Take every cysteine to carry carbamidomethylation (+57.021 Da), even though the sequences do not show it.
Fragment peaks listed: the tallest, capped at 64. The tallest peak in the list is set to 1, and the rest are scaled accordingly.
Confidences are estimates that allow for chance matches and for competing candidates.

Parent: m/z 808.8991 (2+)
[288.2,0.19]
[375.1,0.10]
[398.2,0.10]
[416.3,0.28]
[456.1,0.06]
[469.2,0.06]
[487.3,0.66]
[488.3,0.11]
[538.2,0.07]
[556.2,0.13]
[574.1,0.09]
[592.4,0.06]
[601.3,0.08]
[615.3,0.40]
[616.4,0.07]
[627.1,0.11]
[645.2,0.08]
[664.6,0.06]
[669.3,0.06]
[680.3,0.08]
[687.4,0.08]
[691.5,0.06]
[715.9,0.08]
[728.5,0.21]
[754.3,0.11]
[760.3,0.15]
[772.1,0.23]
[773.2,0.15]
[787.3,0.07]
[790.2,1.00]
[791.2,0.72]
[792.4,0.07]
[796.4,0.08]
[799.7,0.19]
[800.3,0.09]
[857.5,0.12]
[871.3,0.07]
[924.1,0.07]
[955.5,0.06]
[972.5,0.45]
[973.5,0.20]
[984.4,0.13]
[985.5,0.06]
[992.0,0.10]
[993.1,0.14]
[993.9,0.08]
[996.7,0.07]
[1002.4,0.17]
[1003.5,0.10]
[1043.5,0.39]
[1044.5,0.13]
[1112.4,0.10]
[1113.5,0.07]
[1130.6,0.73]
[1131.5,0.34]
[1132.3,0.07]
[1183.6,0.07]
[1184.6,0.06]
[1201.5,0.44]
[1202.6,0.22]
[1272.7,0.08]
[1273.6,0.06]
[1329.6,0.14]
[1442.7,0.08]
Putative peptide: ADASAASADELQAQLR (prob. 99%)
Chemical formula: C65H109N21O27
Theoretical neutral mass: 1615.7802 Da
Explained intensity: 61%
Bonds covered: 13 of 15
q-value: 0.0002
Protein: NUA/TPR/MLP1-2-like domain-containing protein (CHLRE_11g468356v5, A0A2K3D847)
Residues: 816-831
Measured neutral mass: 1615.784 Da
Fragment assignments: 288.2 = y2 | 398.2 = b5-H2O | 416.3 = y3 or b5 | 469.2 = b6-H2O | 487.3 = y4 | 488.3 = y4 isotope | 556.2 = b7-H2O | 574.1 = b7 | 592.4 = y11-H2O++ | 601.3 = y11++ | 615.3 = y5 | 616.4 = y5 isotope | 645.2 = b8 | 680.3 = y13++ | 715.9 = y14++ | 728.5 = y6 | 760.3 = b9 | 857.5 = y7 | 871.3 = b10-H2O | 955.5 = y8-NH3 | 972.5 = y8 | 973.5 = y8 isotope | 984.4 = b11-H2O | 985.5 = b11-H2O isotope | 1002.4 = b11 | 1003.5 = b11 isotope | 1043.5 = y9 | 1044.5 = y9 isotope | 1112.4 = b12-H2O | 1130.6 = y10 | 1131.5 = y10 isotope | 1201.5 = y11 or b13 | 1272.7 = y12 | 1273.6 = y12 isotope | 1329.6 = b14 | 1442.7 = b15

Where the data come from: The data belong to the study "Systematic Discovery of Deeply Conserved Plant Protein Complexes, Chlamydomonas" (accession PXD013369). The sample derives from Chlamydomonas reinhardtii. Sample conditions: run type: fraction series; strain: UTEX 2337 (cell wall-less); material: whole cells; extract: nuclear extract (CelLytic PN kit); method: size exclusion fractionation (BioSep-SEC-s4000), Orbitrap Fusion; fraction: 14. Proteolytic enzyme: trypsin. MS2 resolution: low (0.5 m/z tolerance).